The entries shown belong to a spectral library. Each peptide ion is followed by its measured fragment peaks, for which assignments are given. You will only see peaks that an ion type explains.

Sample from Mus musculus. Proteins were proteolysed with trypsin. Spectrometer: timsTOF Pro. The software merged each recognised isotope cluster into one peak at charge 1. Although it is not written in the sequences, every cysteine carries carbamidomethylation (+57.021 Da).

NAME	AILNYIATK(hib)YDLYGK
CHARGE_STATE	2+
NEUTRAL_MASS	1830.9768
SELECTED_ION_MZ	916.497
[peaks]
pk 298.214 5 [b(3)];
pk 367.197 6 [y(3)];
pk 391.197 8 [int. LNY];
pk 395.229 2 [b(4)-NH3];
pk 412.255 8 [b(4)];
pk 462.236 6 [int. NYIA];
pk 480.284 5 [y(4)];
pk 504.280 6 [int. ILNY];
pk 547.325 10 [a(5)];
pk 558.291 10 [b(5)-NH3];
pk 575.319 49 [b(5)];
pk 595.309 11 [y(5)];
pk 660.409 8 [a(6)];
pk 671.376 13 [b(6)-NH3];
pk 688.403 29 [b(6)];
pk 742.413 7 [b(7)-NH3];
pk 758.372 30 [y(6)];
pk 759.442 12 [b(7)];
pk 767.900 2 [y(12)^2];
pk 860.487 7 [b(8)];
pk 972.509 7 [y(7)];
pk 1056.609 5 [b(9)-H2O];
pk 1073.554 40 [y(8)];
pk 1074.625 2 [b(9)];
pk 1144.590 68 [y(9)];
pk 1239.665 2 [y(10)-H2O];
pk 1257.675 35 [y(10)];
pk 1420.738 17 [y(11)];
pk 1534.789 7 [y(12)];
pk 1535.782 7 [y(12) M+1];
pk 1647.864 22 [y(13)];
pk 1831.985 100 [p]
$$$$
How sure: 0.90